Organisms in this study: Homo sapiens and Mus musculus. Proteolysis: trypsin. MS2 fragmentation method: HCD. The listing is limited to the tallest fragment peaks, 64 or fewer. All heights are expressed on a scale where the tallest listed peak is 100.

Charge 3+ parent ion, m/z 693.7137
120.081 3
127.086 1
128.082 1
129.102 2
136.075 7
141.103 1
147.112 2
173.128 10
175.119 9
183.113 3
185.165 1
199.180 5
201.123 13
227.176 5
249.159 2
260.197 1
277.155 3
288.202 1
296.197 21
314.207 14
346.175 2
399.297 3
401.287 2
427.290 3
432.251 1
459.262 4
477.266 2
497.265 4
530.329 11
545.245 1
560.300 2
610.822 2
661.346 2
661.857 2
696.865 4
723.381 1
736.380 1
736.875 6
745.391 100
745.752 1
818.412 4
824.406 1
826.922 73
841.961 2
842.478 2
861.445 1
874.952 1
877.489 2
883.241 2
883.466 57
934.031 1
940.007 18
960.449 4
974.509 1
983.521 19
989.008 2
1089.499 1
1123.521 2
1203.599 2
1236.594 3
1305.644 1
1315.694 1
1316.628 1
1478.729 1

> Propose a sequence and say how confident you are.
LSILYPATTGRNFDEILR, very high, 99%

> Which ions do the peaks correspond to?
imm F (120.081) | imm Y (136.075) | a2 (173.128) | y1 (175.119) | b2-H2O (183.113) | int(IL-CO) (199.180) | b2 (201.123) | int(IL) (227.176) | int(LY-CO) (249.159) | int(LY) (277.155) | y2 (288.202) | b3-H2O (296.197) | b3 (314.207) | a4 (399.297) | y3 (401.287) | b4 (427.290) | y4 (530.329) | y9++ (560.300) | y10++ (610.822) | y11++ (661.346) | y12++ (696.865) | y13-H2O++ (736.380) | y13-NH3++ (736.875) | y13++ (745.391) | y14-NH3++ (818.412) | y14++ (826.922) | y15-NH3++ (874.952) | y15++ (883.466) | y16++ (940.007) | y17-H2O++ (974.509) | y17++ (983.521)

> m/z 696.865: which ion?
The peak at m/z 696.865 is the ion y12++, which here means the last 12 residues (ATTGRNFDEILR), charge 2+.

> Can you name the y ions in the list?
y1, y2, y3, y4, y9, y10, y11, y12, y13, y14, y15, y16 and y17.

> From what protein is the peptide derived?
Peroxiredoxin-6 (PRDX6, P30041, Homo sapiens), residues 145 to 162 (not unique: other genes encoding it, 1).

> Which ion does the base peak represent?
m/z 745.391 is y13++: the last 13 residues (PATTGRNFDEILR), charge 2+.